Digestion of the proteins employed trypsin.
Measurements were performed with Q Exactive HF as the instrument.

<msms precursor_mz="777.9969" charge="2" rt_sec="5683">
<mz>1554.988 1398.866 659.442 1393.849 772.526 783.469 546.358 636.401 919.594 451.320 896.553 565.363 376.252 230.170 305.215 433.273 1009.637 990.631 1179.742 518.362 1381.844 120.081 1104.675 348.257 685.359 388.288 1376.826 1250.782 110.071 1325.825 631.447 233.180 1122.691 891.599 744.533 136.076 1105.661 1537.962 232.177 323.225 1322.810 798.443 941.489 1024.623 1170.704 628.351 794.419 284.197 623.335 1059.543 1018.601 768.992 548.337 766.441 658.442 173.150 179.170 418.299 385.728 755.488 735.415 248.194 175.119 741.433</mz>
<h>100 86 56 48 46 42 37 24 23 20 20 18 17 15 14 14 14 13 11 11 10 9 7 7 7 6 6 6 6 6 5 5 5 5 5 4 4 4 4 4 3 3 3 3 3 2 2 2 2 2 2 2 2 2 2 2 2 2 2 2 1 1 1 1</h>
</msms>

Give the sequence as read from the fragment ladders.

The neutral mass calculated from the precursor m/z 777.9969 and charge 2+ is 1553.979 Da.

y fragments, read from the C-terminus, starting with one water and one proton (19.018):
y1 451.320: +432.302 = K(+304.21)
y2 565.363: +114.043 = N
y3 636.401: +71.038 = A
y4 783.469: +147.068 = F
y5 896.553: +113.084 = L/I
y6 1009.637: +113.084 = L/I
y8 1179.742: +170.105 = a gap that could be A + V, or G + L/I
Step from the final y ion to the whole peptide (MH+): 375.24 = A with the terminal +304.21

b ladder (N-terminus first), start = proton (1.007):
b1 376.252: +375.245 = A with the terminal +304.21
b2 433.273: +57.021 = G
b3 546.358: +113.085 = L/I
b4 659.442: +113.084 = L/I
b5 772.526: +113.084 = L/I
b6 919.594: +147.068 = F
b7 990.631: +71.037 = A
b8 1104.675: +114.044 = N
The gap from the last b ion to the whole peptide (MH+, less water) is 432.30, which corresponds to K(+304.21)

We match the spectrum to [+304.2071]-AGLLIFANK[+304.2071], calculated mass 1553.979 Da. The steps do not tell L from I, so the letters chosen there are not shown by the ladders.

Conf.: 99%
Assigned peaks:
mz,ion
1554.988,precursor
659.442,b(4)
772.526,b(5)
783.469,y(4)
546.358,b(3)
636.401,y(3)
919.594,b(6)
451.320,y(1)
896.553,y(5)
565.363,y(2)
376.252,b(1)
305.215,cleaved tag
433.273,b(2)
1009.637,y(6)
990.631,b(7)
1179.742,y(8)
518.362,a(3)
120.081,immonium F
1104.675,b(8)
348.257,a(1)
631.447,a(4)
891.599,a(6)
744.533,a(5)
284.197,internal-GLL
768.992,precursor-H2O 2+
548.337,y(2)-NH3
766.441,y(4)-NH3